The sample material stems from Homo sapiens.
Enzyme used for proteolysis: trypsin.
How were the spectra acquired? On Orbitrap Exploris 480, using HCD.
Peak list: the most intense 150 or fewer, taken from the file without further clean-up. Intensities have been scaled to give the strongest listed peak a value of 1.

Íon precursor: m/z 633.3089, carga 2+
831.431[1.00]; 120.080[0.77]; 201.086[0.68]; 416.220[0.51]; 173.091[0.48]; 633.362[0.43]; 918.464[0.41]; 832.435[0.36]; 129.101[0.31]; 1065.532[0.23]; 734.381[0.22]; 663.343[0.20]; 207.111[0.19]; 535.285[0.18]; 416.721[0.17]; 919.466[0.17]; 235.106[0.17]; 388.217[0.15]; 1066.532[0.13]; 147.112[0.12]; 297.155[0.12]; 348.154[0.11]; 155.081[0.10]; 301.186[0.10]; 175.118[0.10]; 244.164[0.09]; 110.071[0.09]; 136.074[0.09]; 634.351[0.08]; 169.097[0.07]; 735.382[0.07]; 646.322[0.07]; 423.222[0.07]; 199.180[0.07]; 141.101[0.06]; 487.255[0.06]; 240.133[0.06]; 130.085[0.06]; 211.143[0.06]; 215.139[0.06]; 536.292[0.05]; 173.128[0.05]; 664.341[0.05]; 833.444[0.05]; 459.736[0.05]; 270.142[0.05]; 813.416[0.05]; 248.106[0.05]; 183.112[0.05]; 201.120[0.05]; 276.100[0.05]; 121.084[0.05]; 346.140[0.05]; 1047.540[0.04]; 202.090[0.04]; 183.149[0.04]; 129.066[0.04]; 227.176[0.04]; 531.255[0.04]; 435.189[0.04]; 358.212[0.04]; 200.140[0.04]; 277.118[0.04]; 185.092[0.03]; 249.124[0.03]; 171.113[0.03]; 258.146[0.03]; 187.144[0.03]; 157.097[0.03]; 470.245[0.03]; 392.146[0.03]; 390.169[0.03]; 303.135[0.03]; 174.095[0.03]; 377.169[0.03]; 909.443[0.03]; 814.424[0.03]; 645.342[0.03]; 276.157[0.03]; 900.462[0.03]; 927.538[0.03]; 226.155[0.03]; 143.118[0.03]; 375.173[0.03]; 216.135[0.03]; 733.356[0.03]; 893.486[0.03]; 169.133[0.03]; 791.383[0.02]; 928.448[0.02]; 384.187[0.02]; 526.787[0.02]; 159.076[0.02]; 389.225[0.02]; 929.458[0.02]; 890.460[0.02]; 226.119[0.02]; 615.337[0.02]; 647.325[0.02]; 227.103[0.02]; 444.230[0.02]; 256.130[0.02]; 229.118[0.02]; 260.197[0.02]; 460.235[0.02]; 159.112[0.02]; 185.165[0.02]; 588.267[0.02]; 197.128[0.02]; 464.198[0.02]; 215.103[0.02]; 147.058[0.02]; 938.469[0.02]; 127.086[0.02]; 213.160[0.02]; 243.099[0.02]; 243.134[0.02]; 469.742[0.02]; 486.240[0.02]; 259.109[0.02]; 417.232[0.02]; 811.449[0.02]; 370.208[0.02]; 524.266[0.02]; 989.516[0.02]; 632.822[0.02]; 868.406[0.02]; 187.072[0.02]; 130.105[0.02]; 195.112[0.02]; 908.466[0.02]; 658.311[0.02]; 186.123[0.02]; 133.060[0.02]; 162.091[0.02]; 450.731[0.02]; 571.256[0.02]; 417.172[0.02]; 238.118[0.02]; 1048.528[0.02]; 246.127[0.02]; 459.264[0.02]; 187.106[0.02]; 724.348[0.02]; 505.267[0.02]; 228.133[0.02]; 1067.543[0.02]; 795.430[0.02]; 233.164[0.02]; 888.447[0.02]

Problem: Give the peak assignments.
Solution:
147.112,y1+ +K
244.164,y2+ +P
301.186,y3+ +G
388.217,y4+ +S
535.285,y5+ +F
663.343,y6+ +Q
734.381,y7+ +A
831.431,y8+ +P
416.220,y8++
918.464,y9+ +S
459.736,y9++
1065.532,y10+ +F
201.086,b2+ +AE
348.154,b3+ +F
435.189,b4+ +S
129.101,y1-H2O+
130.085,y1-NH3+
226.155,y2-H2O+
370.208,y4-H2O+
646.322,y6-NH3+
813.416,y8-H2O+
450.731,y9-H2O++
524.266,y10-H2O++
417.172,b4-H2O+
173.091,a2+
127.086,internal GP-CO
141.101,internal PA-CO
155.081,internal GP
157.097,internal SP-CO
169.097,internal PA
185.092,internal SP
207.111,internal FS-CO
235.106,internal FS
238.118,internal SPA-H2O
249.124,internal EF-CO
256.130,internal SPA
277.118,internal EF
297.155,internal PAQ
384.187,internal SPAQ
531.255,internal PAQFS
120.080,F immonium
121.084,F immonium M+1
130.105,y1-H2O+ M+1
174.095,a2+ M+1
202.090,b2+ M+1
416.721,y8++ M+1
460.235,y9++ M+1
536.292,y5+ M+1
647.325,y6-NH3+ M+1
664.341,y6+ M+1
735.382,y7+ M+1
814.424,y8-H2O+ M+1
832.435,y8+ M+1
833.444,y8+ M+2
919.466,y9+ M+1
1066.532,y10+ M+1
1067.543,y10+ M+2

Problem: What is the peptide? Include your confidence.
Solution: AEFSPAQFSGPK 0.99

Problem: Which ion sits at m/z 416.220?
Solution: m/z 416.220: y8++, the last 8 residues (PAQFSGPK), charge 2+.